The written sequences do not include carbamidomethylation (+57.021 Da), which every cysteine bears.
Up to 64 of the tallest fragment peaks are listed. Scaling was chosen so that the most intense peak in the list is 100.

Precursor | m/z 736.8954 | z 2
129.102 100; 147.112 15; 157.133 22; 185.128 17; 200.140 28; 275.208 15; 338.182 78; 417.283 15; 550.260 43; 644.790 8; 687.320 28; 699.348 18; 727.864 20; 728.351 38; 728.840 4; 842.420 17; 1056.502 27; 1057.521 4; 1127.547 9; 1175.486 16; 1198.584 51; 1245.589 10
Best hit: GRVEWVDVDAAKK
Estimated confidence: 90%
Next best: none found
Mods: none; Theoretical neutral mass: 1471.7783 Da; Explained intensity: 43%; From protein: Small ribosomal subunit protein uS4 (rpsD, Q88QL2); Protein positions: 166-178
Fragment ions:
ion	m/z
y1-H2O	129.102
y1	147.112
y2	275.208
y4	417.283
b7	842.420
b9	1056.502
b10	1127.547
b11	1198.584

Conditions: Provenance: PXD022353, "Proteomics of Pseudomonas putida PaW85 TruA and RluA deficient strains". The analysed material came from Pseudomonas putida KT2440. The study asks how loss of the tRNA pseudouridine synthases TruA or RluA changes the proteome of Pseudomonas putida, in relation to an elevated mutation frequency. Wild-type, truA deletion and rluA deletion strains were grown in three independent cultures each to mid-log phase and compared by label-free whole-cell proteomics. Conditions of this sample: strain: PaW85 (KT2440 isogenic); material: whole cells; genotype: wild type; medium: M9 glucose + casamino acids; time: mid-log phase. Protein digestion was performed with trypsin. Acquired on LTQ Orbitrap XL.